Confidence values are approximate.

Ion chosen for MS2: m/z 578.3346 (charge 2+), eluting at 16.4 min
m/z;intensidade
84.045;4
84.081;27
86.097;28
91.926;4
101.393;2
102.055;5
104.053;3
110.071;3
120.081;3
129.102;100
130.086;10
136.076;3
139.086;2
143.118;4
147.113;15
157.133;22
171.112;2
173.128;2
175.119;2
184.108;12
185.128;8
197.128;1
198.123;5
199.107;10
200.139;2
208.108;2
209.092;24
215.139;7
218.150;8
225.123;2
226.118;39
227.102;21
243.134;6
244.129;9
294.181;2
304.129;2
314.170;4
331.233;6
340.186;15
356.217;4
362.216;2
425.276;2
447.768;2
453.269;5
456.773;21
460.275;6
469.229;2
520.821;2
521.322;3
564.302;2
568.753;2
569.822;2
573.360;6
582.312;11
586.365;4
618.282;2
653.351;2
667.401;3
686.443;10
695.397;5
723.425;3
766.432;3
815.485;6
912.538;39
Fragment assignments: 147.113 = y_1 | 218.150 = y_2 | 331.233 = y_3 | 460.275 = y_4 | 573.360 = y_5 | 686.443 = y_6 | 815.485 = y_7 | 912.538 = y_8 | 456.773 = y_8++ | 520.821 = y_9++ | 244.129 = b_2 | 129.102 = y_1-H2O | 130.086 = y_1-NH3 | 200.139 = y_2-H2O | 447.768 = y_8-H2O++ | 226.118 = b_2-H2O | 227.102 = b_2-NH3 | 340.186 = b_6-NH3++ | 569.822 = p-NH3++ | 157.133 = int(LA-CO) | 185.128 = int(LA) | 215.139 = int(EI-CO) | 225.123 = int(EI-H2O) | 243.134 = int(EI) | 314.170 = int(ELA) | 356.217 = int(EII) | 453.269 = int(PEII) | 582.312 = int(PEIIE) | 695.397 = int(PEIIEL) | 84.045 = imm E-H2O | 84.081 = imm K-NH3 | 86.097 = imm L/I | 102.055 = imm E | 521.322 = y_9++ isotope
Candidate: DKPEIIELAK (99%)
Modified residues: none
Theoretical neutral mass: 1154.6547 Da
Precursor mass error: -0.0 ppm
Source protein: Peptidase T (pepT, B5Y9V8)
Position in protein: 330-339
Taxon: Coprothermobacter proteolyticus
Neutral mass: 1154.655 Da

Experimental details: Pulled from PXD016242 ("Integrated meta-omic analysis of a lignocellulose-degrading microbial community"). Experimental condition: organism: SEM1b microbial consortium (Ruminiclostridium thermocellum, Coprothermobacter proteolyticus, Methanothermobacter thermautotrophicus and others); material: cells from culture; medium: spruce cellulose medium; time: 18 h. Digestion enzyme: trypsin. Note that the data were acquired on Q Exactive with HCD fragmentation.